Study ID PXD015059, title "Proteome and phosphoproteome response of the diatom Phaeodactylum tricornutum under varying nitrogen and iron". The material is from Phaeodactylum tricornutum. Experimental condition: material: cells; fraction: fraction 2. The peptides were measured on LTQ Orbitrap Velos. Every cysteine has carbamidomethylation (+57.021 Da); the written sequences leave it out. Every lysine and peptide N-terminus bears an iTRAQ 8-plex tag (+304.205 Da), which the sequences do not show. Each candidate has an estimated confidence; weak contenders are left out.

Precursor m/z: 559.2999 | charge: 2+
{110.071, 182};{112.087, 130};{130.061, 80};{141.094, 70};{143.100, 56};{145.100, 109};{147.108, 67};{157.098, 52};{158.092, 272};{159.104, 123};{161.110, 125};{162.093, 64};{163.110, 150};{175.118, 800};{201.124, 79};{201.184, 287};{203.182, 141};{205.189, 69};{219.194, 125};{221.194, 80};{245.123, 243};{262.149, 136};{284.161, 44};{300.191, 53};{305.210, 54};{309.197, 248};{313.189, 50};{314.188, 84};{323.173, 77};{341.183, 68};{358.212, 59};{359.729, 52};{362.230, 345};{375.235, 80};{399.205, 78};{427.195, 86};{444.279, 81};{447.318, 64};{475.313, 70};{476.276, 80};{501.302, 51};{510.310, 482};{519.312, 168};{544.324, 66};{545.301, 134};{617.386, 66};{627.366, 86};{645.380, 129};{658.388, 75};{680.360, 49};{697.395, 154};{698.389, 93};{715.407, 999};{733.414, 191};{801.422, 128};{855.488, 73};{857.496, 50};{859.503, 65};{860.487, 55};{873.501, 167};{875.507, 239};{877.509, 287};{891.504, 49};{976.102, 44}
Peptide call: GIS[Phospho]TLSR [95%]
Modified residues: phosphorylation on S3; Molecular formula: C37[13C]7H81N13[15N]O17P; Calculated monoisotopic mass: 1116.5847 Da; Bonds covered: 6 of 6; Order not shown by the fragments: none
Peak labels:
imm. R-NH3	112.087
y1-NH3	158.092
y1	175.118
y2-NH3	245.123
y2	262.149
cleaved tag	305.210
y3-NH3	358.212
b1	362.230
y3	375.235
a2	447.318
b2	475.313
y4	476.276
prec-H3PO4++	510.310
b3-H3PO4	544.324
y5-H3PO4	545.301
b4-H3PO4	645.380
y6-H3PO4	658.388